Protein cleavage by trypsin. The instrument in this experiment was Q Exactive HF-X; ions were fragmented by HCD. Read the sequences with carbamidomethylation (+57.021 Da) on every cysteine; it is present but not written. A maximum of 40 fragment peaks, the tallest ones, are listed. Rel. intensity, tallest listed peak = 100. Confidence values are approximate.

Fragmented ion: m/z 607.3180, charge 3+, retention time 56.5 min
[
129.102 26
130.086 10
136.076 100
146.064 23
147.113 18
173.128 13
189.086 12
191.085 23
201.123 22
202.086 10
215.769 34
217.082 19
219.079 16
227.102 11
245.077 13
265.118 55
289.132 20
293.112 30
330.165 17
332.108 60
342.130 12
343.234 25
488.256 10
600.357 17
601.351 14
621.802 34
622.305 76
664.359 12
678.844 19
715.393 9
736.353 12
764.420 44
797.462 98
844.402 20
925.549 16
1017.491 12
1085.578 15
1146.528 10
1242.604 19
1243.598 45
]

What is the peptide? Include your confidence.
YESLELCKPVLQQGR
Est. probability: 99%

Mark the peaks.
immonium Y 136.076
y7 797.462
a2 265.118
y13^2+ 764.420
b2 293.112
internal-ESL 330.165
y8 925.549
y9 1085.578
y11^2+ 664.359
y4 488.256

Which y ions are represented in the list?
y4, y7, y8, y9, y11 and y13.

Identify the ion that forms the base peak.
m/z 136.076 = immonium Y; the immonium ion of tyrosine.

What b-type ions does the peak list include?
b2.

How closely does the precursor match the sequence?
The theoretical m/z is 607.3172, which gives an error of +1.3 ppm.